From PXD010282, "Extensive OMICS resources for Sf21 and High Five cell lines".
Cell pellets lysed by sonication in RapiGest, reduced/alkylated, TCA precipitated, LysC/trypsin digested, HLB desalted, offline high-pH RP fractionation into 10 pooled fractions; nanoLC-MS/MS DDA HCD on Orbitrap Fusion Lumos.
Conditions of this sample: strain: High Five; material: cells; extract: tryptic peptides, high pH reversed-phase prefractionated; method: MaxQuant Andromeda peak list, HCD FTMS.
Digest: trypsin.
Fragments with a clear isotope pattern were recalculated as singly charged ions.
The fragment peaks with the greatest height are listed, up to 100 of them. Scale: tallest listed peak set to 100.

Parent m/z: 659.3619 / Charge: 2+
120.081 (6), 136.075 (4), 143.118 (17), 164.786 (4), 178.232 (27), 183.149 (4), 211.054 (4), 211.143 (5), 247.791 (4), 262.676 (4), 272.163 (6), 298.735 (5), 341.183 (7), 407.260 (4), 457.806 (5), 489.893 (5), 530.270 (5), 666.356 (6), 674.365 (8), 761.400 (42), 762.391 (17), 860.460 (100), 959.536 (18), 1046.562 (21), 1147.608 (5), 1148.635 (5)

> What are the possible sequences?
GLTSVVSAEWLR
Certainty: 0.99

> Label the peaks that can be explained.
{"143.118": "a2", "272.163": "b3", "341.183": "b4-18", "674.365": "y5", "761.400": "y6", "860.460": "y7", "959.536": "y8", "1046.562": "y9", "1147.608": "y10"}

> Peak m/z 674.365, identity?
Peak at m/z 674.365, assigned y5: the last 5 residues (AEWLR), charge 1+.